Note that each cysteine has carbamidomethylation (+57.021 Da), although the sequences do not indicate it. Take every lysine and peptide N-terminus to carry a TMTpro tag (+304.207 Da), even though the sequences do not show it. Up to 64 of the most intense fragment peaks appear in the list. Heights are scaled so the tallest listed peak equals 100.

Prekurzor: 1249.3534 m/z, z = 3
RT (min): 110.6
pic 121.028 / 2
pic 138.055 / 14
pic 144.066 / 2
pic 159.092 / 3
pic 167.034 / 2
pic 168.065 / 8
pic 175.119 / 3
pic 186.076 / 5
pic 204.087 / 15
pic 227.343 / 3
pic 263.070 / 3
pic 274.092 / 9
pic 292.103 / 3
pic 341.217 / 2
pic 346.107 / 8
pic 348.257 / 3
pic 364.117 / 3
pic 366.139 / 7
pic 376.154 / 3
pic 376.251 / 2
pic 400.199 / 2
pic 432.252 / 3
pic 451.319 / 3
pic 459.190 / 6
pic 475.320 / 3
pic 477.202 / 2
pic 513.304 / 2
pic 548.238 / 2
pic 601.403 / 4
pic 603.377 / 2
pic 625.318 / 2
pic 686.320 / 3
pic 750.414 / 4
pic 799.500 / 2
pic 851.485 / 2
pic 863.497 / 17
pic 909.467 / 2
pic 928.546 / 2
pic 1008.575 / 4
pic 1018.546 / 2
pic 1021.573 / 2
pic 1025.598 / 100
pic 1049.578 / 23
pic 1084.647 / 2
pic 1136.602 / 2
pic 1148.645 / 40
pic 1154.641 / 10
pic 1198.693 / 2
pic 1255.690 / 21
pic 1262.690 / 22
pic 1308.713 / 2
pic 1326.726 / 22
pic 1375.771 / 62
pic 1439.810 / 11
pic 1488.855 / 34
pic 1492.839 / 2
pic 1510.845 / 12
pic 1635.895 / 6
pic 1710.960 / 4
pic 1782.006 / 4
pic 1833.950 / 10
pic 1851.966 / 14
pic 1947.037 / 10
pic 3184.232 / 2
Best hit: AVQM[Oxidation]LWVNLIM[Oxidation]DTLASLALATEPPTESLLLR
Probability: 0.99
Chemical formula: C162[13C]7H282N38[15N]2O50S2
Error: +0.4 ppm
Matched intensity: 83%
Cleavages seen: 23 of 30
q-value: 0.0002
Source protein: Plasma membrane calcium-transporting ATPase 1 (Atp2b1, P11505)
Protein positions: 884-914
Peak annotations: y1 175.12, y5 601.40, y8 928.55, y9 1025.60, y9 2+ 513.30, y10 1154.64, y11 1255.69, y12 1326.73, y13 1439.81, y14 1510.85, y16 1710.96, y17 1782.01, b1 376.25, b2 475.32, b3 603.38, b4 750.41, b5 863.50, b6 1049.58, b7 1148.65, b8 1262.69, b9 1375.77, b10 1488.86, b11 1635.90, b13 1851.97, y9-NH3 1008.58, y12-H2O 1308.71, y14-H2O 1492.84, b5-CH4SO 799.50, b7-CH4SO 1084.65, b8-CH4SO 1198.69, b13-H2O 1833.95, b14-H2O 1947.04, a1 348.26, internal M[Oxidation]D 263.07, internal NLI 341.22, internal M[Oxidation]DT-H2O 346.11, internal M[Oxidation]DT 364.12, internal IM[Oxidation]D 376.15, internal WVN 400.20, internal IM[Oxidation]DT 477.20, internal PPTESL 625.32, immonium W 159.09

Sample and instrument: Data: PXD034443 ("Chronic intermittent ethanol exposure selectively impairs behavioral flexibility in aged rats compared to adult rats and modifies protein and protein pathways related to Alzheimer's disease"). This one is from Rattus norvegicus. Sample conditions: material: hippocampus; time: young adult (8 weeks old at start); tmt mix: ethanol gavage and water gavage rats; fraction: 7. Proteins were cut into peptides with trypsin. The experiment used Q Exactive HF as its mass spectrometer.